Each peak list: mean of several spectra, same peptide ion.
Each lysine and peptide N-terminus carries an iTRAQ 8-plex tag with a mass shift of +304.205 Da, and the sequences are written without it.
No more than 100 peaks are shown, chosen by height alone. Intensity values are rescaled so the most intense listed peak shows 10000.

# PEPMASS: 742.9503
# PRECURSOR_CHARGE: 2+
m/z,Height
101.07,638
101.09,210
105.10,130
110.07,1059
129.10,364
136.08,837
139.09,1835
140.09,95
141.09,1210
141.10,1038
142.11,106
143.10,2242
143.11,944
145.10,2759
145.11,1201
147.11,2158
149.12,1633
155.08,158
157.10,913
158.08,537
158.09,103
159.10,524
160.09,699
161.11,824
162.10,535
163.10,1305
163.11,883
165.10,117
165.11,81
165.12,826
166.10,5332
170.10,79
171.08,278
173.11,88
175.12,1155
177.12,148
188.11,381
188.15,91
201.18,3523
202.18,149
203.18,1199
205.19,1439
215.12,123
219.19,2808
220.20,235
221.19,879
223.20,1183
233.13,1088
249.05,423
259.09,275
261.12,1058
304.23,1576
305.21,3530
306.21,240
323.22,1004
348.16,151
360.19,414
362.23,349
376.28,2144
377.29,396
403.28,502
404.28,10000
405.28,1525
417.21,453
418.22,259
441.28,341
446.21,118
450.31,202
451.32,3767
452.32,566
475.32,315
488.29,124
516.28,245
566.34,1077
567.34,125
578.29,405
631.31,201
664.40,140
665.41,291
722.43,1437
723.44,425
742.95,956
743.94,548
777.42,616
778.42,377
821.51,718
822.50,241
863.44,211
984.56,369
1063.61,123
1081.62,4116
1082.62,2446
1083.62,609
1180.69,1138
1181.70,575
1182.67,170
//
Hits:
#1 VPYVGVDK | confident
Elemental formula: C55[13C]14H113N15[15N]2O18
Calculated monoisotopic mass: 1483.8860 Da
Protein match: D-galactose/methyl-galactoside binding periplasmic protein MglB (mglB, P0AEE5)
Explained peaks:
* 136.08 = imm. Y
* 305.21 = whole tag
* 306.21 = whole tag M+1
* 360.19 = int PYV
* 376.28 = a1
* 377.29 = a1 M+1
* 404.28 = b1
* 405.28 = b1 M+1
* 417.21 = int PYVG
* 418.22 = int PYVG M+1
* 451.32 = y1
* 452.32 = y1 M+1
* 516.28 = int PYVGV
* 566.34 = y2
* 567.34 = y2 M+1
* 631.31 = int PYVGVD
* 664.40 = b3
* 665.41 = y3
* 722.43 = y4
* 723.44 = y4 M+1
* 742.95 = prec(2+)
* 821.51 = y5
* 822.50 = y5 M+1
* 984.56 = y6
* 1063.61 = y7-H2O
* 1081.62 = y7
* 1082.62 = y7 M+1
* 1083.62 = y7 M+2

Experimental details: Sample from Escherichia coli. Spectra were acquired by HCD fragmentation.